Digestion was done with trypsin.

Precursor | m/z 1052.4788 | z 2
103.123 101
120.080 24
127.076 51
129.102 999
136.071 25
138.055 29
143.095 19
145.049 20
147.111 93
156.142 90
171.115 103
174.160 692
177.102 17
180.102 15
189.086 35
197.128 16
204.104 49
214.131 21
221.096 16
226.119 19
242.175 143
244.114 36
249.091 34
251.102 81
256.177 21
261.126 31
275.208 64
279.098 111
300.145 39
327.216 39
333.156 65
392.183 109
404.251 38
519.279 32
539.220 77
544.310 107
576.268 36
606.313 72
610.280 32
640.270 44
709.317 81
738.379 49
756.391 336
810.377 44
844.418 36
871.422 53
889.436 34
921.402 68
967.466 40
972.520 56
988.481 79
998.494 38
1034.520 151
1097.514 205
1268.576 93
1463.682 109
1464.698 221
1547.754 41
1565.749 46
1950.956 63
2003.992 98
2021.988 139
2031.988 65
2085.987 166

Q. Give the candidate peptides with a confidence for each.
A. DYIM(+15.99)TPVGNPEDPDGPN(+0.98)KK
Match confidence: good

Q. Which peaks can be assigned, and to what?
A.
- 129.102: y1-18
- 147.111: y1
- 251.102: a2
- 275.208: y2
- 279.098: b2
- 392.183: b3
- 539.220: b4
- 544.310: y5
- 576.268: b5-64
- 610.280: int(PDGPN(+0.98)K)
- 640.270: b5
- 738.379: y7-18
- 756.391: y7
- 871.422: y8
- 1097.514: y10
- 1268.576: y12
- 1464.698: y14
- 1565.749: y15

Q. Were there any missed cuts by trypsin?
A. 1, C-terminal to K18.